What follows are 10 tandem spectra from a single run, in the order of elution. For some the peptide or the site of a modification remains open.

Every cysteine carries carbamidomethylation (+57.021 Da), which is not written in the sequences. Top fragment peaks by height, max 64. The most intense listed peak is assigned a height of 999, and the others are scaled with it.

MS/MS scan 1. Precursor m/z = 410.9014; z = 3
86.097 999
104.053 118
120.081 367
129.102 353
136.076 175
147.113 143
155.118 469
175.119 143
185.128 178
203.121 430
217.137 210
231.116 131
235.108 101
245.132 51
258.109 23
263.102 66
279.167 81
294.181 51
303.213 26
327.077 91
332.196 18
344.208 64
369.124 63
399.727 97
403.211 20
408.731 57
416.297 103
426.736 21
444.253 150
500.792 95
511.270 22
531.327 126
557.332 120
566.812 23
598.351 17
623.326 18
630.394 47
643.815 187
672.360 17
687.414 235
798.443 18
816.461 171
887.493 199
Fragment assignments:
175.119 → y1+ +R
303.213 → y2+ +K
416.297 → y3+ +I
531.327 → y4+ +D
630.394 → y5+ +V
687.414 → y6+ +G
344.208 → y6++
816.461 → y7+ +E
408.731 → y7++
887.493 → y8+ +A
444.253 → y8++
500.792 → y9++ +I
231.116 → b2+ +VM
798.443 → y7-H2O+
399.727 → y7-H2O++
203.121 → a2+
185.128 → internal IA
217.137 → internal MI-CO
245.132 → internal MI
258.109 → internal AEG
86.097 → imm. L/I
104.053 → imm. M
Putative peptide: VMIAEGVDIKR
How sure: 99%

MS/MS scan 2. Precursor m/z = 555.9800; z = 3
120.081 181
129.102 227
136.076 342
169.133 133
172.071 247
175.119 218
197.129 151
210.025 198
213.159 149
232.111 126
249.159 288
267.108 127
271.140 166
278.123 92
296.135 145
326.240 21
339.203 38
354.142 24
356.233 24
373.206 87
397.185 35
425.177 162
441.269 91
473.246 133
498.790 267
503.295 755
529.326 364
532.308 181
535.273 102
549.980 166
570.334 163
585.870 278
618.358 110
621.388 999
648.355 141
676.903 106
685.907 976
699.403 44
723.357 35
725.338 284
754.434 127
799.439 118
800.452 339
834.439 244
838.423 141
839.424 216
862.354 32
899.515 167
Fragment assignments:
175.119 → y1+ +R
529.326 → y10++
585.870 → y11++ +I
621.388 → y12++ +A
685.907 → y13++ +E
754.434 → y14++ +H
503.295 → y14+++
532.308 → y15+++ +S
296.135 → b3+ +ASH
425.177 → b4+ +E
676.903 → y13-H2O++
278.123 → b3-H2O+
397.185 → a4+
549.980 → prec-H2O+++
354.142 → internal SHE
373.206 → internal ATVT
Putative peptide: ASHEAIGLATVTALRR
How sure: 90%

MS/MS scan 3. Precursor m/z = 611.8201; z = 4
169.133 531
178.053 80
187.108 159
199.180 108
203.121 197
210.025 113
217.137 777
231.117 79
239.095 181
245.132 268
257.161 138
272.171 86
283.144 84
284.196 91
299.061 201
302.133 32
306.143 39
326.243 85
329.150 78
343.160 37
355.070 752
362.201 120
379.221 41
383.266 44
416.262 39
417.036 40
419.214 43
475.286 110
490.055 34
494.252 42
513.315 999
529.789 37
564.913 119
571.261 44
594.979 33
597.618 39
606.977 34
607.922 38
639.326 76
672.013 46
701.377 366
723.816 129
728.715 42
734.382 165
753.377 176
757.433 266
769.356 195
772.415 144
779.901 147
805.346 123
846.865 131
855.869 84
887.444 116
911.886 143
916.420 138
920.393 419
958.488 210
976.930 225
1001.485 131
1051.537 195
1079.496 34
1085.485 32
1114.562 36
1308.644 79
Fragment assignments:
362.201 → y3+ +SQK
475.286 → y4+ +L
701.377 → y6+ +PE
772.415 → y7+ +A
887.444 → y8+ +D
1001.485 → y9+ +N
1114.562 → y10+ +I
1308.644 → y12+ +GH
779.901 → y14++ +HL
672.013 → y18+++
245.132 → b2+ +IM
257.161 → y2-H2O+
217.137 → a2+
302.133 → internal SVD
343.160 → internal VDQ
Putative peptide: IMVSVDQLHLGHINDAPELSQK
How sure: 99%

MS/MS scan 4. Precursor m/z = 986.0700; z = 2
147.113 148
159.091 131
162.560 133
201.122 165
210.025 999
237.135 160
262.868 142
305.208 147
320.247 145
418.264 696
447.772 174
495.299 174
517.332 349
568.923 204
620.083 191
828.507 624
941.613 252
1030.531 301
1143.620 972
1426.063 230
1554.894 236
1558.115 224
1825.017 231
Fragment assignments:
147.113 → y1+ +K
418.264 → y4+ +TGL
517.332 → y5+ +V
828.507 → y8+ +PTI
941.613 → y9+ +L
1030.531 → b9+
1143.620 → b10+ +L
1825.017 → b17+
201.122 → internal VT
Putative peptide: VLERDGNFVLPTIVTGLK
How sure: 90%

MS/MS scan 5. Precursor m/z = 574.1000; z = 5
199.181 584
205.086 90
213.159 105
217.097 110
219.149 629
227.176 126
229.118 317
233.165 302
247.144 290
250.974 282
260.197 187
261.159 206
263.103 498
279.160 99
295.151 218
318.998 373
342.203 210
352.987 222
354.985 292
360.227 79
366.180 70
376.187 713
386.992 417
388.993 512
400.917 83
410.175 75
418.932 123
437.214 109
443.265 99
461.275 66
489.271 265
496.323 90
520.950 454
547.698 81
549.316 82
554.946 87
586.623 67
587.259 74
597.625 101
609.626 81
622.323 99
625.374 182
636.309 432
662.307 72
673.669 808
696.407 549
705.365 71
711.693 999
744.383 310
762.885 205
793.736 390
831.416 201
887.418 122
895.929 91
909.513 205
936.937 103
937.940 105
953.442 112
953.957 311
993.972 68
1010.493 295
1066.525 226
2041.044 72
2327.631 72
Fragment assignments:
260.197 → y2+ +LK
496.323 → y4+ +HV
625.374 → y5+ +E
696.407 → y6+ +A
909.513 → y8+ +NV
705.365 → y13++
762.885 → y14++ +D
831.416 → y15++ +H
895.929 → y16++ +E
597.625 → y16+++
953.442 → y17++ +D
673.669 → y18+++ +L
1066.525 → y19++ +L
744.383 → y20+++ +V
263.103 → b2+ +FD
376.187 → b3+ +L
489.271 → b4+ +I
887.418 → y16-NH3++
461.275 → a4+
342.203 → internal DLI
360.227 → internal IFV
366.180 → internal EHV
437.214 → internal VAEH
Putative peptide: FDLIFVLLDEHDADKDANVAEHVLK
How sure: 99%

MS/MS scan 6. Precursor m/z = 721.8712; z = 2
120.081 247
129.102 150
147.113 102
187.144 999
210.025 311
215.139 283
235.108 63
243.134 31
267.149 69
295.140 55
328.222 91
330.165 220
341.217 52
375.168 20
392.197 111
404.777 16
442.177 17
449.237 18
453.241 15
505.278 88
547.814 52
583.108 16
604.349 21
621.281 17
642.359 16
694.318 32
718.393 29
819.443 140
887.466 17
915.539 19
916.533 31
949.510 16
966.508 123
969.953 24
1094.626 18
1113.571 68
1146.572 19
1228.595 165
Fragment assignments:
147.113 → y1+ +K
392.197 → y3+ +NM
505.278 → y4+ +L
604.349 → y5+ +V
718.393 → y6+ +N
819.443 → y7+ +T
966.508 → y8+ +F
1113.571 → y9+ +F
1228.595 → y10+ +D
215.139 → b2+ +TI
330.165 → b3+ +D
129.102 → y1-H2O+
375.168 → y3-NH3+
187.144 → a2+
120.081 → imm. F
Putative peptide: TIDFFTNVLNMK
How sure: 99%

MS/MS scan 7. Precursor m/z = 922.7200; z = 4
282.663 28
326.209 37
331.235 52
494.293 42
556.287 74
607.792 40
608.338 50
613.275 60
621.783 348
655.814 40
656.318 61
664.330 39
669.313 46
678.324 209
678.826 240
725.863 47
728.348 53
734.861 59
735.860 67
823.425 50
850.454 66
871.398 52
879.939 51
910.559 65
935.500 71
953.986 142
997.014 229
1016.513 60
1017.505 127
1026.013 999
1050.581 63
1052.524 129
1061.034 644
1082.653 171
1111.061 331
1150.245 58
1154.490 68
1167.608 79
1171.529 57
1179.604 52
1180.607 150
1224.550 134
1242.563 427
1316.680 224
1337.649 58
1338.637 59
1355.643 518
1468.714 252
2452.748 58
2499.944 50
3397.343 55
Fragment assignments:
331.235 → y3+ +LAK
494.293 → y4+ +Y
608.338 → y5+ +N
1050.581 → y9+
1179.604 → y10+ +E
1316.680 → y11+ +H
879.939 → y15++
997.014 → y17++ +SF
1061.034 → y19++ +AG
1171.529 → b10+
1242.563 → b11+ +A
621.783 → b11++
1355.643 → b12+ +I
678.324 → b12++
1468.714 → b13+ +L
734.861 → b13++
1016.513 → y18-H2O++
1052.524 → y19-NH3++
1154.490 → b10-NH3+
1224.550 → b11-H2O+
613.275 → b11-NH3++
1337.649 → b12-H2O+
1338.637 → b12-NH3+
669.313 → b12-H2O++
725.863 → b13-H2O++
678.826 → b12++ isotope
Putative peptide: ELDEEGLRNDAILVAGSFNSQLHETDLLNYLAK
How sure: 90%

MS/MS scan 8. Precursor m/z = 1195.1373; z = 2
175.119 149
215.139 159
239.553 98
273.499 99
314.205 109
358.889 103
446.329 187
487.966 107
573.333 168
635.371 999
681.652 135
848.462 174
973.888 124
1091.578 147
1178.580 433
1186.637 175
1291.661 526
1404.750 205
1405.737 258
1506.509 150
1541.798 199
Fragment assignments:
175.119 → y1+ +R
573.333 → y5+
848.462 → y7+ +FQ
1178.580 → y10+ +SQD
1291.661 → y11+ +L
1404.750 → y12+ +L
215.139 → b2+ +TL
314.205 → b3+ +V
1541.798 → b14+
1186.637 → prec-NH3++
Putative peptide: TLVLDEADKLLSQDFQGILDR
How sure: 90%

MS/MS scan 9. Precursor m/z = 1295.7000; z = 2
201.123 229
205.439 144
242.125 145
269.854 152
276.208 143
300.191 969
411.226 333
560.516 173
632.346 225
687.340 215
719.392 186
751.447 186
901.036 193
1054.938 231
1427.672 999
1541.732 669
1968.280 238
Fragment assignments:
632.346 → y6+
1427.672 → y13+
1541.732 → y14+ +N
201.123 → b2+ +SI
300.191 → b3+ +V
Putative peptide: SIVLPVVDLINPVSFDYSPSMVAK
How sure: 60%

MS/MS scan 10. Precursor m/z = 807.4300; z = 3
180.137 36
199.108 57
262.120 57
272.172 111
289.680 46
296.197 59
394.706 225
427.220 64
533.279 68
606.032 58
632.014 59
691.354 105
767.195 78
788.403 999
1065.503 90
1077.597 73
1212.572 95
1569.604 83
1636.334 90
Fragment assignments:
533.279 → y4+
691.354 → y6+ +SA
788.403 → y7+ +P
394.706 → y7++
1065.503 → y9+ +NY
1212.572 → y10+ +F
296.197 → b3-H2O+
199.108 → internal PT
262.120 → internal FN
427.220 → internal PTLD
Putative peptide: ISLPTLDIIEIFNYPSAPNFR
How sure: 90%

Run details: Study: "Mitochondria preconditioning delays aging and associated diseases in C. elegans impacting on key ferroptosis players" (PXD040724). Organism of origin: Caenorhabditis elegans. Conditions of this sample: material: whole worms; extract: tryptic digest of worm lysate. Protease: trypsin. MS used: Q Exactive.